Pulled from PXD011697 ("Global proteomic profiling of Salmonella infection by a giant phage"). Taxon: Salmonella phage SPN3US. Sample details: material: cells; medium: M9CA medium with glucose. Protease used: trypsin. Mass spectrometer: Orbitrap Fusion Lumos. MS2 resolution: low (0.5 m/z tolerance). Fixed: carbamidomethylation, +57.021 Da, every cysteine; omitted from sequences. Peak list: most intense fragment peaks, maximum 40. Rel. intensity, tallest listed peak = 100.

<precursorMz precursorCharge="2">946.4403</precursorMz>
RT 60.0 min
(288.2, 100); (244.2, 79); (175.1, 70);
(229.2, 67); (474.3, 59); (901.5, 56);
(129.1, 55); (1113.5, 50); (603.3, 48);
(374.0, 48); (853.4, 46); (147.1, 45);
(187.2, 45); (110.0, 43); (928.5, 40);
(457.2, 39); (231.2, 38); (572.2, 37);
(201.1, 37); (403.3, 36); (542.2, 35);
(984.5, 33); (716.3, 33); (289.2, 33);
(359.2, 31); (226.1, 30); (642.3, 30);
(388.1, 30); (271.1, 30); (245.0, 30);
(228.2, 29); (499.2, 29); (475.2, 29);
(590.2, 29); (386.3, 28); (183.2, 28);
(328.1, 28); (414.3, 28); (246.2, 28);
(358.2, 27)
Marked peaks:
ion	m/z
y1	175.1
y2	288.2
y3	403.3
y5	603.3
y6	716.3
y8	901.5
b2	229.2
b3	328.1
b4	457.2
y2-NH3	271.1
y3-NH3	386.3
a2	201.1
Candidate peptides:
  IDVEGSNEM(+15.99)GQLAEN(+0.98)LR: 98%
Chemical formula: C76H126N22O32S
Monoisotopic mass: 1890.8629 Da
Explained intensity: 35%
Precursor neutral mass: 1890.866 Da
Order taken from the database: I1-D2, G5-M9, G10-Q11, A13-E14